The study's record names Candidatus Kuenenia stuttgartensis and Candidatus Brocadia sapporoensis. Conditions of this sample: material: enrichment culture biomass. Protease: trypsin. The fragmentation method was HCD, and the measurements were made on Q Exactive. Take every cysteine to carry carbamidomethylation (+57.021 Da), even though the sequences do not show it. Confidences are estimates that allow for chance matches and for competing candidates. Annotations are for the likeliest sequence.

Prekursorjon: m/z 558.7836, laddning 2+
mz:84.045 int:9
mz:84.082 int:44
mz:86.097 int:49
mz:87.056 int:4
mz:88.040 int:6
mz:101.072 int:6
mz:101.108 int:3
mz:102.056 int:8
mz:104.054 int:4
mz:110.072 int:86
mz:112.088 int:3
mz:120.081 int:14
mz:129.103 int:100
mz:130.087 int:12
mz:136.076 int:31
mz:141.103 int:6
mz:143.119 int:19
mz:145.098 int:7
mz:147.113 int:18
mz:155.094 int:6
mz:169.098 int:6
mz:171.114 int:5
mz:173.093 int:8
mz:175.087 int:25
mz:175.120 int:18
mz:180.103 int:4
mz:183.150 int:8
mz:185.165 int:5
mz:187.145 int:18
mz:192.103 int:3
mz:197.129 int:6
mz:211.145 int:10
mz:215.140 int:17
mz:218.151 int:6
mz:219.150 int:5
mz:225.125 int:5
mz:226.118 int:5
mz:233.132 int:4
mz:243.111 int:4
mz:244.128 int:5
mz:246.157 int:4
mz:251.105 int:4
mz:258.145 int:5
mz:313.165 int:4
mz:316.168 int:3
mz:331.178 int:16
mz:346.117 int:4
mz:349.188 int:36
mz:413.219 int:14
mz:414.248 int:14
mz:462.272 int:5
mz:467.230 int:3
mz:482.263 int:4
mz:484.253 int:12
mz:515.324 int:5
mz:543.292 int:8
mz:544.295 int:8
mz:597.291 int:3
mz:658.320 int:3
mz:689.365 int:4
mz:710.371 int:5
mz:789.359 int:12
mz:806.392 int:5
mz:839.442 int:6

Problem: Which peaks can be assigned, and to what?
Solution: y1 = 147.113, y2 = 218.151, y4 = 482.263, y5 = 597.291, y6 = 710.371, y1-H2O = 129.103, y1-NH3 = 130.087, a2 = 251.105, imm K-NH3 = 84.082, imm L/I = 86.097, imm D = 88.040, imm K = 101.108, imm Y = 136.076

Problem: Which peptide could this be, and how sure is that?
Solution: YDKIDTYAK (almost certain, 99%)

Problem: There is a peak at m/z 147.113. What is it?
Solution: The ion y1 gives the peak at m/z 147.113; it corresponds to the last residue (K), charge 1+.

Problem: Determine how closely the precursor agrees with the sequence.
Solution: The m/z calculates to 558.7822, so the error is +2.5 ppm.

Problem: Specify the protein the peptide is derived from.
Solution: Uncharacterized protein (KsCSTR_46520, Q1PW80, Kuenenia stuttgartiensis), residues 158 to 166 (not unique: other genes encoding it, 1).